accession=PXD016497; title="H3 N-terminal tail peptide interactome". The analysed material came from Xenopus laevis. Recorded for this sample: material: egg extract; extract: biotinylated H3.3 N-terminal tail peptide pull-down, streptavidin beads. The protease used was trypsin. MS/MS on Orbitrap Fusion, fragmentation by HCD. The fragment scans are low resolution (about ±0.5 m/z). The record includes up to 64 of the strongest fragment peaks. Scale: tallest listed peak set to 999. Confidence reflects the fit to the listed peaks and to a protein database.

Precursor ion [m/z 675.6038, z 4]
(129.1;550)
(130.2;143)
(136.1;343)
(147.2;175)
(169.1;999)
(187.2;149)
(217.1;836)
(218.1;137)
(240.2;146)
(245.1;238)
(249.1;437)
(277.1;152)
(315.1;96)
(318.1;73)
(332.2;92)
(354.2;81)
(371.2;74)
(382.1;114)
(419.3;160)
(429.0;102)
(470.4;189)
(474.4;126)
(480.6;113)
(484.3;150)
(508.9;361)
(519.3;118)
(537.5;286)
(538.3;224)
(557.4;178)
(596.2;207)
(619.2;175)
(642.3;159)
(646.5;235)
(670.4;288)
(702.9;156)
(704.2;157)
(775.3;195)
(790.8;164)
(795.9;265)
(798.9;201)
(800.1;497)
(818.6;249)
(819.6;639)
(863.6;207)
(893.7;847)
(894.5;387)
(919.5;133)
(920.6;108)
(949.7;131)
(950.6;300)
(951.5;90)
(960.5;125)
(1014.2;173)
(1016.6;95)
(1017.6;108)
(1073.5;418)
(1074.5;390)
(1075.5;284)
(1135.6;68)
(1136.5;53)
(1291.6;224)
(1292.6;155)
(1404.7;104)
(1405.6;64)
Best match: LMADLEKLPGNLLSEDGKQEVSGQK (99%)
Modifications: none
Error: +0.5 ppm
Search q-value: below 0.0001
Source protein: Cell division cycle-associated protein 7 isoform X1 (XB5882685.L, A0A8J0U8Q3)
Position in protein: 151-175
Protein's organism: Xenopus laevis
Residues whose order the peaks leave open: L1-M2, A3-D4, L5-E6, K7-L8, P9-L12, S14-D16, G17-K18, Q19-V21, G23-Q24
Labelled peaks: y1-18 (129.1), y1 (147.2), a2 (217.1), b2 (245.1), y3-17 (315.1), y3 (332.2), y4 (419.3), y17^3 (596.2), y12^2 (646.5), y13^2 (702.9), y7 (775.3), y23^3 (819.6), y17^2 (893.7), y9 (960.5), y19^2 (1014.2), y21^2 (1135.6), y12 (1291.6), y12 isotope (1292.6), y13 (1404.7), y13 isotope (1405.6)